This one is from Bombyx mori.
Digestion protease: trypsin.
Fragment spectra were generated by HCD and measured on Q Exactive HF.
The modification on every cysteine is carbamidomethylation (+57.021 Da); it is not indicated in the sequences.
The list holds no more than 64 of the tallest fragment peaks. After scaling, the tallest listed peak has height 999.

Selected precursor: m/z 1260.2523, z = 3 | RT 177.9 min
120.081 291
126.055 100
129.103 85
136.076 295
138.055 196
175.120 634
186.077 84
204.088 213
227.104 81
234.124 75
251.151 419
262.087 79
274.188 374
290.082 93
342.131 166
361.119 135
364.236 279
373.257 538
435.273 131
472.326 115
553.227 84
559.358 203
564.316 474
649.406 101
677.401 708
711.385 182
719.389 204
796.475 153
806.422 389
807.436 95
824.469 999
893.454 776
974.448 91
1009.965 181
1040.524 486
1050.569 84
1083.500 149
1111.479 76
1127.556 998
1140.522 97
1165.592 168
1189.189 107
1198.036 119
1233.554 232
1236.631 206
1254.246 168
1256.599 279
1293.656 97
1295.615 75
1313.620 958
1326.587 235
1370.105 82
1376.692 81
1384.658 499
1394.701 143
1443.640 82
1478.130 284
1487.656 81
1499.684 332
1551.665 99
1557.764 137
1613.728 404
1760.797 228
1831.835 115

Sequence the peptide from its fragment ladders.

The neutral mass of the precursor (m/z 1260.2523, 3+) is 3777.735 Da.

In the y series, reading runs from the C-terminus and begins at water plus a proton (19.018):
y1 175.120: +156.102 = R
y2 274.188: +99.068 = V
y3 373.257: +99.069 = V
y4 472.326: +99.069 = V
y5 559.358: +87.032 = S
y6 719.389: +160.031 = C(+57.02)
y7 806.422: +87.033 = S
y8 893.454: +87.032 = S
y9 1040.524: +147.070 = F
y10 1127.556: +87.032 = S
y11 1256.599: +129.043 = E
y12 1313.620: +57.021 = G
y13 1384.658: +71.038 = A
y14 1499.684: +115.026 = D
y15 1613.728: +114.044 = N
y16 1760.797: +147.069 = F
y17 1831.835: +71.038 = A
Final y -> MH+: 1946.91 = a gap that this step does not resolve

b ions read from the N-terminal end; the starting point is a proton (1.007):
b2 251.151: +250.144 = a gap consistent with H + L/I
b3 364.236: +113.085 = L/I
b4 435.273: +71.037 = A
b5 564.316: +129.043 = E
b6 677.401: +113.085 = L/I
b7 824.469: +147.068 = F
b9 1050.569: +226.100 = a gap consistent with E + P
b10 1165.592: +115.023 = D
b11 1236.631: +71.039 = A
b12 1293.656: +57.025 = G
b13 1394.701: +101.045 = T
b14 1557.764: +163.063 = Y

The complement of y 1831.835 lies 390.15 from b 1557.764: a gap that this step does not resolve

Partial sequence: <gap 250.144>LAELF<gap 226.100>DAGTY<gap 390.15>AFNDAGESFSSCSVVVR. I and L are not distinguished.

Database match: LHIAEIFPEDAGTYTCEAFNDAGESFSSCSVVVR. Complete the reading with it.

LH weighs 250.143, for the gap of 250.144.
PE weighs 226.095, for the gap of 226.100.
TC[Carbamidomethyl]E weighs 390.121, for the gap of 390.15.
Calculated mass 3777.693 Da; observed 3777.735 Da.

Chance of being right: 99%
Peaks accounted for: [(824.469, "b7"), (1127.556, "y10"), (1313.620, "y12"), (893.454, "y8"), (677.401, "b6"), (175.120, "y1"), (373.257, "y3"), (1384.658, "y13"), (1040.524, "y9"), (564.316, "b5"), (251.151, "b2"), (1613.728, "y15"), (806.422, "y7"), (274.188, "y2"), (1499.684, "y14"), (136.076, "Y immonium"), (120.081, "F immonium"), (1478.130, "y27^2"), (364.236, "b3"), (1256.599, "y11"), (1326.587, "b24^2"), (1233.554, "b22^2"), (1760.797, "y16"), (1236.631, "b11"), (719.389, "y6"), (559.358, "y5"), (1009.965, "b18^2"), (1165.592, "b10"), (1254.246, "precursor-18^3"), (342.131, "int PED"), (796.475, "a7"), (1083.500, "b19^2"), (1394.701, "b13"), (1557.764, "b14"), (361.119, "int CEA"), (435.273, "b4"), (1198.036, "b21^2"), (1831.835, "y17"), (472.326, "y4"), (649.406, "a6"), (1551.665, "y28^2"), (1140.522, "b20^2"), (1293.656, "b12"), (290.082, "int CE"), (974.448, "b17^2"), (1050.569, "b9"), (1443.640, "b26^2"), (1370.105, "b25^2"), (227.104, "int PE"), (1376.692, "b13-18"), (262.087, "int TC"), (1111.479, "y20^2"), (1295.615, "y12-18")]